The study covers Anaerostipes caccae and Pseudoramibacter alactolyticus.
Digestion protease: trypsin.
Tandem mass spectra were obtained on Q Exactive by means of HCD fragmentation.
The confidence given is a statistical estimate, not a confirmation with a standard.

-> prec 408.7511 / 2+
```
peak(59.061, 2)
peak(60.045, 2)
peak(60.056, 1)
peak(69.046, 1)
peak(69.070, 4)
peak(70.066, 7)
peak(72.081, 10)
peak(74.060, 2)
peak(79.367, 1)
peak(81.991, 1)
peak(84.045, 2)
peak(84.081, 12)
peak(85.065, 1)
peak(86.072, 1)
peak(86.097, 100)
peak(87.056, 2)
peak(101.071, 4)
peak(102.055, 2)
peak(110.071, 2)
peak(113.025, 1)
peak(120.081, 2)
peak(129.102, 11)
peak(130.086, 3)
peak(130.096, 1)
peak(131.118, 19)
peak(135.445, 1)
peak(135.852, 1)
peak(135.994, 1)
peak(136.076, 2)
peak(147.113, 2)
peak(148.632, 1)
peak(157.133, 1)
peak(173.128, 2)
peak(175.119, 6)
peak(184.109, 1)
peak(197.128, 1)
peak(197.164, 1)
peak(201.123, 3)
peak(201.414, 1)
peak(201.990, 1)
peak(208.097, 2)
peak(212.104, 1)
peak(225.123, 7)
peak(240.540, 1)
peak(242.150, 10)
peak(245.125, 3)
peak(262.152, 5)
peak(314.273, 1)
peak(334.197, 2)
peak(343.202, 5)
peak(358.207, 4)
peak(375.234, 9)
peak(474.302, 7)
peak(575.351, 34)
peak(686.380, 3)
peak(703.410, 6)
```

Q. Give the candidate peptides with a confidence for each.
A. {"IQTVISR": "99%"}

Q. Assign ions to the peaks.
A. y1 (175.119), y2 (262.152), y3 (375.234), y4 (474.302), y5 (575.351), y6 (703.410), b2 (242.150), b3 (343.202), y2-NH3 (245.125), y3-NH3 (358.207), y6-NH3 (686.380), b2-NH3 (225.123), internal TV-CO (173.128), internal TV (201.123), immonium S (60.045), immonium V (72.081), immonium T (74.060), immonium Q-NH3 (84.045), immonium L/I (86.097), immonium Q (101.071)

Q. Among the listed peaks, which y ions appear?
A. y1, y2, y3, y4, y5 and y6.

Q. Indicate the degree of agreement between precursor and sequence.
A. Compared with the calculated m/z (408.7505), the error amounts to +1.4 ppm.